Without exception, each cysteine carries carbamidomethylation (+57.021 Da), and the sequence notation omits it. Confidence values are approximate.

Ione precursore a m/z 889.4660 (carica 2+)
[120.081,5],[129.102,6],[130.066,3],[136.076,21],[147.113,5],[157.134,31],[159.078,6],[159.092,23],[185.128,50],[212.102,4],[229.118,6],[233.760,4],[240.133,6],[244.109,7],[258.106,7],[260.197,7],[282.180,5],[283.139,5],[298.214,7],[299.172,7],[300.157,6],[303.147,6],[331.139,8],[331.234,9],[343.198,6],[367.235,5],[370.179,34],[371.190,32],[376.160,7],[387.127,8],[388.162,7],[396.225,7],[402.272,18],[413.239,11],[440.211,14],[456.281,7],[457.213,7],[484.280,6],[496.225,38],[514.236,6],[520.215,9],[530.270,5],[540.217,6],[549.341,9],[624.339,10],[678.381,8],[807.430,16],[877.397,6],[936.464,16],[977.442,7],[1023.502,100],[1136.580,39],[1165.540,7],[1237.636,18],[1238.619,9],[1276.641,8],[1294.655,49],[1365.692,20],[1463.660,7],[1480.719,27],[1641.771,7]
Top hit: ALLDAGTISEEEFAALK, firm, 99%
Modifications: none | Formula: C79H128N18O28 | Monoisotopic mass: 1776.9145 Da | Error: +1.6 ppm | Matched intensity: 60% | Bond coverage: 15 of 16 | Order not fixed by the main ion series: A1-L2
Assignments: {"120.081": "immonium F", "129.102": "y1-H2O", "147.113": "y1", "157.134": "a2", "159.078": "GT internal", "185.128": "b2", "229.118": "LD internal", "260.197": "y2", "298.214": "b3", "300.157": "LDA internal", "331.234": "y3", "343.198": "AGTI internal", "402.272": "y4", "413.239": "b4", "456.281": "a5", "484.280": "b5", "549.341": "y5", "624.339": "b7-H2O", "678.381": "y6", "807.430": "y7", "936.464": "y8", "1023.502": "y9", "1136.580": "y10", "1237.636": "y11", "1276.641": "y12-H2O", "1294.655": "y12", "1365.692": "y13", "1480.719": "y14"}

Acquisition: Enzymatic digestion was performed using trypsin. The measurements used Q Exactive as the mass spectrometer and HCD for fragmentation.